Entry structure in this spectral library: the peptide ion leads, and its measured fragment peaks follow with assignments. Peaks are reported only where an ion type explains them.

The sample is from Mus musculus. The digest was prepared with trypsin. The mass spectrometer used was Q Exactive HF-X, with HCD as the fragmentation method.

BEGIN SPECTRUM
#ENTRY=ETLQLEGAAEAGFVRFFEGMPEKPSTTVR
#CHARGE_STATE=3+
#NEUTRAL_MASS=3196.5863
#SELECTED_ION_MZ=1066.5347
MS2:
(227.102 5) "internal PE"
(231.097 12) "b2"
(242.150 29) "internal LQ"
(286.122 5) "internal GMP"
(326.172 19) "b3-H2O"
(343.198 13) "internal TLQ"
(454.228 21) "b4-H2O"
(472.240 16) "b4"
(507.783 12) "y9²⁺"
(567.315 12) "b5-H2O"
(585.324 13) "b5"
(660.366 15) "y6"
(696.364 6) "b6-H2O"
(771.384 5) "b7"
(788.469 9) "y7"
(891.457 7) "y15²⁺"
(1014.556 31) "y9"
(1078.553 23) "y19²⁺"
(1143.080 19) "y20²⁺"
(1178.597 45) "y21²⁺"
(1242.606 100) "y23²⁺"
(1307.129 86) "y24²⁺"
(1363.671 68) "y25²⁺"
(1625.770 5) "y14"
(1719.839 3) "b16"
END SPECTRUM
Posterior probability: 0.99

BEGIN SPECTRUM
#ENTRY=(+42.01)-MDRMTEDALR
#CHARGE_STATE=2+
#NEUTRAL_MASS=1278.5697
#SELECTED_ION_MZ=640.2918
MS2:
(175.119 100) "y1"
(271.176 11) "y2-NH3"
(359.239 91) "y3"
(474.268 15) "y4"
(496.253 47) "y8²⁺"
(545.249 7) "y9-NH3²⁺"
(631.285 15) "precursor-H2O²⁺"
(704.361 19) "y6"
(806.310 9) "b6"
(835.399 26) "y7"
(921.341 61) "b7"
(992.380 23) "b8"
(1077.467 12) "a9"
(1089.490 9) "y9-NH3"
(1105.464 12) "b9"
END SPECTRUM
Posterior probability: 0.99

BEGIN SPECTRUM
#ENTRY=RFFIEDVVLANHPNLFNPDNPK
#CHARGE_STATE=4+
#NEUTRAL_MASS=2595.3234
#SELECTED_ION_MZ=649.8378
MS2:
(185.129 3) "internal LA"
(244.165 22) "y2"
(245.076 12) "internal ED"
(267.149 40) "internal FF-CO"
(295.144 24) "internal FF"
(323.144 10) "internal ANH"
(327.129 7) "internal NPD"
(344.144 6) "internal EDV"
(358.161 11) "internal IED"
(358.209 9) "y3"
(436.230 10) "internal LANH"
(451.245 11) "b3"
(457.229 4) "internal IEDV"
(564.329 18) "b4"
(570.287 26) "y5"
(684.328 13) "y6"
(693.371 12) "b5"
(739.361 13) "y13²⁺"
(795.903 29) "y14²⁺"
(808.398 100) "b6"
(845.438 17) "y15²⁺"
(907.470 52) "b7"
(1006.536 18) "b8"
(1138.562 3) "y10-NH3"
(1155.579 31) "y10"
(1441.755 2) "b12"
END SPECTRUM
Posterior probability: 0.99